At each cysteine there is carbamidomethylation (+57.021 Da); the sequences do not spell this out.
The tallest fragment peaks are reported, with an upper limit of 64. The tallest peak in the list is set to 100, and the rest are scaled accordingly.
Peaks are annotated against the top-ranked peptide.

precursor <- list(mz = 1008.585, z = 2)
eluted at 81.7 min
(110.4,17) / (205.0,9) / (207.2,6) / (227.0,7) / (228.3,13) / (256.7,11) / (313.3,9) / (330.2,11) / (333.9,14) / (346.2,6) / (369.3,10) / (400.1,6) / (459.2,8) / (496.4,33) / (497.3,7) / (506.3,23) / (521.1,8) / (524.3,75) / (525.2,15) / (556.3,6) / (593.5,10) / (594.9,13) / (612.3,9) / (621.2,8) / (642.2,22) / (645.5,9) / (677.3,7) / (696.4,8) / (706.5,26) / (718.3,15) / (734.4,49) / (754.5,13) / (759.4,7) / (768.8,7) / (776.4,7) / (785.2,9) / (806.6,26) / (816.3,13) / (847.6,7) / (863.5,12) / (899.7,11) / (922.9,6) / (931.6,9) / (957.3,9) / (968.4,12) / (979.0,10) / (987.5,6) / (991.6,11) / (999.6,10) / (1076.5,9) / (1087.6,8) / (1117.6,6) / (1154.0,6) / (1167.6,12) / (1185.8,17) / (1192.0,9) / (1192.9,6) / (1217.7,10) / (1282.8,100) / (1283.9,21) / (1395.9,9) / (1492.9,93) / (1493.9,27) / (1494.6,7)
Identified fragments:
| m/z | ion |
|---|---|
| 369.3 | b4-H2O |
| 506.3 | y4 or b5-H2O |
| 524.3 | b5 |
| 525.2 | b5 13C |
| 593.5 | y11 2+ or a6 |
| 642.2 | y12 2+ |
| 706.5 | a7 or b14 2+ |
| 734.4 | b7 |
| 806.6 | y15-H2O 2+ |
| 1185.8 | y11 |
| 1282.8 | y12 |
| 1283.9 | y12 13C |
| 1395.9 | y13 |
| 1492.9 | y14 |
| 1493.9 | y14 13C |
Potential peptides:
1. SVSLHPLPPAILSVVPAYR (prob. 0.90)
Modified residues: none
Molecular formula: C95H154N24O24
Bonds covered: 4 of 18
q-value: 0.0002
Protein match: DUF1236 domain-containing protein (KEC54_26790, A0AAX3WHE4)
Residues: 224-242
Protein's organism: Methylorubrum extorquens
Order taken from the database: S1-H5, P9-R19

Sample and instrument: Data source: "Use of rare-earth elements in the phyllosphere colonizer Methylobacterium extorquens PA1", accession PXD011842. In terms of species, the sample is from Methylorubrum extorquens PA1. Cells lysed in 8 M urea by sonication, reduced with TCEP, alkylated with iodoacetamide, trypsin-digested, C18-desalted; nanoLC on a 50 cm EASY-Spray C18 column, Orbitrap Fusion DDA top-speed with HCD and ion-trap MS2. The sample: strain: PA1; material: bacterial cells; setting: in planta (Arabidopsis thaliana phyllosphere). Protease: trypsin. Instrument = Orbitrap Fusion; fragmentation = HCD. Fragment tolerance: 0.5 m/z.